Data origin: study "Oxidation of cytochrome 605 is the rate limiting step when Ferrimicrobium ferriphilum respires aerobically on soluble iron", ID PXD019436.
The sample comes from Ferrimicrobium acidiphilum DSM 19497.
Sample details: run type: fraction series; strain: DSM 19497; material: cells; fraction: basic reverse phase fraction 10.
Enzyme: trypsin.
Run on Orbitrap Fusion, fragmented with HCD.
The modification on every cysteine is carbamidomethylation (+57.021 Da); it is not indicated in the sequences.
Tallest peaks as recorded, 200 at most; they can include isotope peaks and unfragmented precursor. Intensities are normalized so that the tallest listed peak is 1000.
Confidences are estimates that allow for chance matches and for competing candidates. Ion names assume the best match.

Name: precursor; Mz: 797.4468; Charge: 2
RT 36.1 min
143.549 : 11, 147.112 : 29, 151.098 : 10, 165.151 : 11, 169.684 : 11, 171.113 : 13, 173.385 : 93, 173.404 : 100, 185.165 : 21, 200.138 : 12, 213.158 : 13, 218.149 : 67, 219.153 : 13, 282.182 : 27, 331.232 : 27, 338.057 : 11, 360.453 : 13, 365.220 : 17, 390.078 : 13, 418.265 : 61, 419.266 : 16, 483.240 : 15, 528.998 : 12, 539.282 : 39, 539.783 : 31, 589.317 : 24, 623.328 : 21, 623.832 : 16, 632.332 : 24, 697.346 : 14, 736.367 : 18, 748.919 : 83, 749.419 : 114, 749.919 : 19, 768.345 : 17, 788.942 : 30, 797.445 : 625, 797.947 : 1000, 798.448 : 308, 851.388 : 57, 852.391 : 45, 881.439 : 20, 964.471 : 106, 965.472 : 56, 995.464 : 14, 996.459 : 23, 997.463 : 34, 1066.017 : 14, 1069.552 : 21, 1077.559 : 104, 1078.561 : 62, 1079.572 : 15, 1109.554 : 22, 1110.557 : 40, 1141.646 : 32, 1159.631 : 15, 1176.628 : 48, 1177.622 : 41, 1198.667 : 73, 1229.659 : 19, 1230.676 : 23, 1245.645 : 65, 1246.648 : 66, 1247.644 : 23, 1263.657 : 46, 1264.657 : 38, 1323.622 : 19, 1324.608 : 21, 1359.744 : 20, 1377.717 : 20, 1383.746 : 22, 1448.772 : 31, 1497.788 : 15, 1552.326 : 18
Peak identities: 147.11: y(1), 218.15: y(2), 331.23: y(3), 418.27: y(4), 1229.66: y(11), 748.92: y(14)^2, 365.22: b(4), 736.37: b(7), 851.39: b(8), 964.47: b(9), 1077.56: b(10), 1176.63: b(11), 1263.66: b(12), 200.14: y(2)-H2O, 589.32: b(6)-H2O, 1245.65: b(12)-H2O, 1246.65: b(12)-NH3, 788.94: precursor-NH3^2, 797.45: precursor^2, 171.11: GI internal, 185.17: LV-CO internal, 213.16: LV internal, 219.15: y(2) 13C, 419.27: y(4) 13C, 749.42: y(14)^2 13C, 749.92: y(14)^2 13C2, 797.95: precursor^2 13C, 798.45: precursor^2 13C2, 852.39: b(8) 13C, 965.47: b(9) 13C, 1078.56: b(10) 13C, 1079.57: b(10) 13C2, 1177.62: b(11) 13C, 1247.64: b(12)-NH3 13C, 1264.66: b(12) 13C
Likeliest peptide: PPGINQEDLLVSIAK [0.99]
Elemental formula: C71H120N18O23 | Cleavages seen: 10 of 14 | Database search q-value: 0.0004 | Protein: AAA ATPase forming ring-shaped complexes (mpa, A0A0D8FXC0) | Position in protein: 512-526 | Order not shown by the fragments: P2-I4, N5-E7